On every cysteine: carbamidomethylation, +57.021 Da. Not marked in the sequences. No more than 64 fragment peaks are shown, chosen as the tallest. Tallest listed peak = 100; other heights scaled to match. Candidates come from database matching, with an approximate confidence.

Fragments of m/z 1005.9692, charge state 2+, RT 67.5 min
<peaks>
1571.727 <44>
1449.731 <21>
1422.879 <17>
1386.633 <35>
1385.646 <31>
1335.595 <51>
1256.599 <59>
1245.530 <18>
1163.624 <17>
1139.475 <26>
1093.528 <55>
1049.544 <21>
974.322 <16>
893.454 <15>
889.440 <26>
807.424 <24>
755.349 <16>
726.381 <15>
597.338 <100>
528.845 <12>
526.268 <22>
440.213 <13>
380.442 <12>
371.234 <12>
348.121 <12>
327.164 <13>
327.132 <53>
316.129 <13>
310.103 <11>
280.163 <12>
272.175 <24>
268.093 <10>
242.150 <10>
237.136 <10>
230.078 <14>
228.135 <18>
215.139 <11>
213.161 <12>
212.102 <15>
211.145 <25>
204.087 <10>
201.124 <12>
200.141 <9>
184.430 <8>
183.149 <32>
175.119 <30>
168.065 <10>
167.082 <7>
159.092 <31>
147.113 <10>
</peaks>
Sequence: NDPIWEYGFYEPPVER, high, 99%
Chemical formula: C95H127N21O28; Calculated monoisotopic mass: 2009.9159 Da; Precursor mass error: +3.9 ppm; Explained intensity: 54%; Bonds covered: 10 of 15; Order taken from the database: N1-D2, G8-F9, P12-E15
Annotation: imm(W) = 159.09, y1 = 175.12, PI-CO internal = 183.15, PI internal = 211.15, b2 = 230.08, b3-NH3 = 310.10, WE internal = 316.13, b3 = 327.13, b4 = 440.21, PIWE internal = 526.27, y5 = 597.34, y6 = 726.38, b6 = 755.35, y7 = 889.44, y9 = 1093.53, y10 = 1256.60, y11 = 1385.65, y12 = 1571.73

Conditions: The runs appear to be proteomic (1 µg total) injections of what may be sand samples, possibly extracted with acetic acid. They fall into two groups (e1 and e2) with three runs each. Protease used: trypsin. Fragmentation: HCD.